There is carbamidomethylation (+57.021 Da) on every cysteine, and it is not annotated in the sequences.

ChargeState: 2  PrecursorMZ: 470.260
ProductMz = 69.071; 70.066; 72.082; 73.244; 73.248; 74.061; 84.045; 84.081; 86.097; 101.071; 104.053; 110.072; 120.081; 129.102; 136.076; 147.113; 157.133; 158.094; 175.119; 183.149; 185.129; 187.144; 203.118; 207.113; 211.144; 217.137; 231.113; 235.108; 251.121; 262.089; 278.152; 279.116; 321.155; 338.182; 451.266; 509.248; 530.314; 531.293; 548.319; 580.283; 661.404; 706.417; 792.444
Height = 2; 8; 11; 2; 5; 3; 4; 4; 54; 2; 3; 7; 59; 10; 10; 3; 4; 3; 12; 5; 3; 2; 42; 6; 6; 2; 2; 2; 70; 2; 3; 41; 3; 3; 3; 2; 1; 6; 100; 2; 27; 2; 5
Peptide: FMIPLYR [0.99]
PTMs: none | Formula: C46H70N10O9S | Explained intensity: 77% | From protein: ShKT domain-containing protein (NEMVEDRAFT_v1g241092, A7RW24) | Protein positions: 93-99 | Measured neutral mass: 938.505 Da | Order not shown by the fragments: none
Peaks accounted for: y1 (175.119), y2 (338.182), y3 (451.266), y4 (548.319), y5 (661.404), y6 (792.444), b2 (279.116), y1-NH3 (158.094), y2-NH3 (321.155), y4-NH3 (531.293), a2 (251.121), internal IP-CO (183.149), internal IP (211.144), imm P (70.066), imm L/I (86.097), imm M (104.053), imm F (120.081), imm Y (136.076)

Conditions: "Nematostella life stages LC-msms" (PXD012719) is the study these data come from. Species: Nematostella vectensis. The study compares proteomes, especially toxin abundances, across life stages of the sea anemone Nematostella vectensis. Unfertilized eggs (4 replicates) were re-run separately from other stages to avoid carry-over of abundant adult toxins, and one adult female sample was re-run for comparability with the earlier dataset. The peptides result from digestion with trypsin. The measurements were made on Q Exactive. Multiply charged fragments may be listed at their singly charged m/z, since the data were charge-deconvoluted.